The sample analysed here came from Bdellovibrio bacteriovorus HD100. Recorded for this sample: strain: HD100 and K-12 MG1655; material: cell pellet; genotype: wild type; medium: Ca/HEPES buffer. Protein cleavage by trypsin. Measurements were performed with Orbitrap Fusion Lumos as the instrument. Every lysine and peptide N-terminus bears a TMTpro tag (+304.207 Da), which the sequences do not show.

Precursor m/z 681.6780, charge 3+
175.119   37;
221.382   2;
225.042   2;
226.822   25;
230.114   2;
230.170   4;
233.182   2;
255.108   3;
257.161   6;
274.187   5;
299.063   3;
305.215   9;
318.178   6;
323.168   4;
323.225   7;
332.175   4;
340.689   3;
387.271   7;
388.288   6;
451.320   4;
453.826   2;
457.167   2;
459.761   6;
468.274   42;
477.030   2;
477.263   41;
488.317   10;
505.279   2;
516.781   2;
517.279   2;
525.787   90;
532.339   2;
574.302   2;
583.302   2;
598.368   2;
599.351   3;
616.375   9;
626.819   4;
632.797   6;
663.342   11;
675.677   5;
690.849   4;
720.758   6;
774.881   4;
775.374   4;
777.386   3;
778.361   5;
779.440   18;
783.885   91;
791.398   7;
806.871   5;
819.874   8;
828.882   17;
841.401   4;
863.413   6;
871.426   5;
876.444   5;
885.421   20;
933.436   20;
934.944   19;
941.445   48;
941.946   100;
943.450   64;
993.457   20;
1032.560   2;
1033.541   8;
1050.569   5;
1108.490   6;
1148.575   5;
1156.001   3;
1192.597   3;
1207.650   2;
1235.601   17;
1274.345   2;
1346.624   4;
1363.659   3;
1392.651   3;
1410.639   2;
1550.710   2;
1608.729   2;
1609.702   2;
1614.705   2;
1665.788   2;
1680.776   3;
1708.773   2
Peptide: GDWQSDDRYQTLVR, 99%
Calculated monoisotopic mass: 2042.0142 Da
Protein: Penicillin G acylase (Bd2313, Q6MKS0)
Protein positions: 470-483
Species: Bdellovibrio bacteriovorus
Neutral mass: 2042.012 Da
Order taken from the database: none
Ions assigned:
mz,ion
175.119,y1
274.187,y2
387.271,y3
488.317,y4
616.375,y5
779.440,y6
468.274,y7++
1050.569,y8
525.787,y8++
583.302,y9++
626.819,y10++
690.849,y11++
783.885,y12++
841.401,y13++
477.263,b2
663.342,b3
791.398,b4
993.457,b6
1108.490,b7
632.797,b8++
778.361,b10++
828.882,b11++
885.421,b12++
257.161,y2-NH3
598.368,y5-H2O
599.351,y5-NH3
459.761,y7-NH3++
1032.560,y8-H2O
1033.541,y8-NH3
516.781,y8-H2O++
517.279,y8-NH3++
1148.575,y9-NH3
574.302,y9-H2O++
1235.601,y10-NH3
1363.659,y11-NH3
774.881,y12-H2O++
775.374,y12-NH3++
819.874,b11-H2O++
675.677,prec-H2O+++
230.114,QT internal
305.215,tag ion